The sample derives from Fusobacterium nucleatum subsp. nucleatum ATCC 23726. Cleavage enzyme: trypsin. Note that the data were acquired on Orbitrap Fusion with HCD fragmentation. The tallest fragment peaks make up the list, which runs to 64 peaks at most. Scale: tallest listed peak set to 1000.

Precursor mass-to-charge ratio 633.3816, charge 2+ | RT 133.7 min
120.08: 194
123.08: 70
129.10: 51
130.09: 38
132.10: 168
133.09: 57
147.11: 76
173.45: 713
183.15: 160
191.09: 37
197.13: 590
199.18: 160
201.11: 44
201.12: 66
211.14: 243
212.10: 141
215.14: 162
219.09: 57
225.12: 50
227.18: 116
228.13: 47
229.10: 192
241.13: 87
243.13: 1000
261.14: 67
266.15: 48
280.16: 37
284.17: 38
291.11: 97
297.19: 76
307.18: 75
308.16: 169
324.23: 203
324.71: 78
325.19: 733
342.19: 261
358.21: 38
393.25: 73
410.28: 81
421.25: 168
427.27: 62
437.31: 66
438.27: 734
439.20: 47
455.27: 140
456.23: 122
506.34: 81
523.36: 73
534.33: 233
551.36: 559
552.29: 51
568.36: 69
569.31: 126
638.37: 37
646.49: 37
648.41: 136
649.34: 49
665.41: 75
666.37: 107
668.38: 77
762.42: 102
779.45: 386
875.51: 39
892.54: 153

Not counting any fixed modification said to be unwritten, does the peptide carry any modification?
The answer is no.

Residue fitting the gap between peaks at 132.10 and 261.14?
It works out to 129.04, which fits glutamate (E) (residue mass 129.04).

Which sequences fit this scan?
#1 NPIILPMLLEI	99%

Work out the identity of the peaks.
132.10,y1 +I
261.14,y2 +E
212.10,b2 +NP
325.19,b3 +I
438.27,b4 +I
551.36,b5 +L
648.41,b6 +P
779.45,b7 +M
892.54,b8 +L
243.13,y2-H2O
307.18,b3-H2O
308.16,b3-NH3
421.25,b4-NH3
534.33,b5-NH3
762.42,b7-NH3
875.51,b8-NH3
297.19,a3
410.28,a4
523.36,a5
183.15,internal PI-CO
199.18,internal II-CO
201.11,internal PM-CO
211.14,internal PI
227.18,internal II
229.10,internal PM
324.23,internal PII
342.19,internal LPM
437.31,internal PIIL
455.27,internal ILPM

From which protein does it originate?
Ribonuclease J (rnj, D5RD58), residues 598 to 608.

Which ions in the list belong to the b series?
b2, b3, b4, b5, b6, b7 and b8.

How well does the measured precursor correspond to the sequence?
Referenced to the computed m/z of 633.3805, the error is +1.7 ppm.

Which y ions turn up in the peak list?
y1 and y2.